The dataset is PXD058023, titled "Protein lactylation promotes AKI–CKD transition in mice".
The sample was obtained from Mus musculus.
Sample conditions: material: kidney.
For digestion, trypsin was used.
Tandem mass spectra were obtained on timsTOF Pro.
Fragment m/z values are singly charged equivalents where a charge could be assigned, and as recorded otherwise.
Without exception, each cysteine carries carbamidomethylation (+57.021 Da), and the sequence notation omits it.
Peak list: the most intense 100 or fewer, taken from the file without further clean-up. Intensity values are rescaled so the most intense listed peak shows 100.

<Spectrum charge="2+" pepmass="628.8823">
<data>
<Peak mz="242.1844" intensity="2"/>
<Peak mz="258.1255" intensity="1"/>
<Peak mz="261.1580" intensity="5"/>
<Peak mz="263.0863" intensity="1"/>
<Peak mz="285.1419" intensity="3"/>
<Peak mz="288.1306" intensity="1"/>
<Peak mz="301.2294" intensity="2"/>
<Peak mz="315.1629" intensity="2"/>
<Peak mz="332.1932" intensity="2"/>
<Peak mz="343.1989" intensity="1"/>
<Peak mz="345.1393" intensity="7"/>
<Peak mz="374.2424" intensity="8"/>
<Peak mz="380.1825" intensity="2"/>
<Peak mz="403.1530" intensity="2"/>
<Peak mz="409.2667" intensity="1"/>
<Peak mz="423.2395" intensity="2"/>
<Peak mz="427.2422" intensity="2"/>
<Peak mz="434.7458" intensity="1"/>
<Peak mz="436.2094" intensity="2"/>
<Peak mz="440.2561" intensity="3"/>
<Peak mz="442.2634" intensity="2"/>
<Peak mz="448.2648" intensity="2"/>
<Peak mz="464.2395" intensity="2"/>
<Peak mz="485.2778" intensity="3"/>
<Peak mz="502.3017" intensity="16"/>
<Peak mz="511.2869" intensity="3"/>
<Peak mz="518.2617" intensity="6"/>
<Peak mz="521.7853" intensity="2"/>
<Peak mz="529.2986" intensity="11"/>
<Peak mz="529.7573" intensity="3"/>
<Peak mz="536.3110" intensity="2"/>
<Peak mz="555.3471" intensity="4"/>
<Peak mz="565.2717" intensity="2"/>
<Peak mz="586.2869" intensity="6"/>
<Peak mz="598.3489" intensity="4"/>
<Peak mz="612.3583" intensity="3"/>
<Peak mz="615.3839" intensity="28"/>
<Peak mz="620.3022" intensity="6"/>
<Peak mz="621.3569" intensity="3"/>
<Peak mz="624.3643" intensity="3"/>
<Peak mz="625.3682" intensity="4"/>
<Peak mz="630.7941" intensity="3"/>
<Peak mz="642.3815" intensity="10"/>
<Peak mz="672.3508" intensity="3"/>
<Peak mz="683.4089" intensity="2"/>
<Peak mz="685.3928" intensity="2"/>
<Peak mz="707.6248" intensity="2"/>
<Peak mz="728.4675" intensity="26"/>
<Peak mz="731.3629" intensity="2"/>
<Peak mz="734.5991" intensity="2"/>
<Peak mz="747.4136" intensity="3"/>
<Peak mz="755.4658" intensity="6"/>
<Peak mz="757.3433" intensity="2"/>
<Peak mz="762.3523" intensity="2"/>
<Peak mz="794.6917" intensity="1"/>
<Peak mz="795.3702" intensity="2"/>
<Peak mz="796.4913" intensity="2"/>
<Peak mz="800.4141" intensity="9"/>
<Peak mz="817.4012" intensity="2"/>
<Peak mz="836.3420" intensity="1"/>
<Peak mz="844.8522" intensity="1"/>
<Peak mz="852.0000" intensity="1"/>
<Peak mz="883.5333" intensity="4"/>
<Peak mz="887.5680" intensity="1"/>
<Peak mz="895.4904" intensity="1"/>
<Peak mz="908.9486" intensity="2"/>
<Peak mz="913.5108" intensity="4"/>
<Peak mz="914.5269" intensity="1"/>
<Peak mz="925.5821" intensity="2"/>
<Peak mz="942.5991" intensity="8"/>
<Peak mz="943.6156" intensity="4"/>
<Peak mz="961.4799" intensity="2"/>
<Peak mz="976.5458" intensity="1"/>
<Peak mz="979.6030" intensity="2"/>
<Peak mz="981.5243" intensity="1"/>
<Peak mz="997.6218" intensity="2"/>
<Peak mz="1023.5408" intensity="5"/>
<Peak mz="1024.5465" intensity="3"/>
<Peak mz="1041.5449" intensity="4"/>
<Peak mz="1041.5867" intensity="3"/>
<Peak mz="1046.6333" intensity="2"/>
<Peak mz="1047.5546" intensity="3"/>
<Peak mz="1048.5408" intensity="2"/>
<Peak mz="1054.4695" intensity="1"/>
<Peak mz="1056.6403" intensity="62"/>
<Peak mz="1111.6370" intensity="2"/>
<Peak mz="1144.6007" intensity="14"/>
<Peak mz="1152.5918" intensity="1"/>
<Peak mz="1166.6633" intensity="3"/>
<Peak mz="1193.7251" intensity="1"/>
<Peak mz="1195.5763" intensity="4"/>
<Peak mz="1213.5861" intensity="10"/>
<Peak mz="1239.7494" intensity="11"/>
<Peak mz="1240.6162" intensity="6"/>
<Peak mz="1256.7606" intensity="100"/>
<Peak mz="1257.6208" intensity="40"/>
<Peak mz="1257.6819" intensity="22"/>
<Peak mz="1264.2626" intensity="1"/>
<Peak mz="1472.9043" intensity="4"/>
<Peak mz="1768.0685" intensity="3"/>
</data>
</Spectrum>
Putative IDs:
1. TVNK[+86.0368]ILQINK (90%)
Theoretical neutral mass: 1255.7500 Da; Intensity explained: 52%; Bond coverage: 7 of 9; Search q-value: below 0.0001; Organism: Mus musculus; Observed mass: 1255.750 Da; Order not fixed by the main ion series: T1-V2, N9-K10
Interpreted peaks: 261.1580 y2, 315.1629 b3, 374.2424 y3, 442.2634 b7^2, 485.2778 y4-NH3, 502.3017 y4, 511.2869 b4-H2O, 529.2986 b4, 555.3471 internal NK[+86.0368]IL, 598.3489 y5-NH3, 615.3839 y5, 624.3643 b5-H2O, 642.3815 b5, 728.4675 y6, 755.4658 b6, 883.5333 b7, 925.5821 y7-NH3, 942.5991 y7, 1056.6403 y8, 1256.7606 prec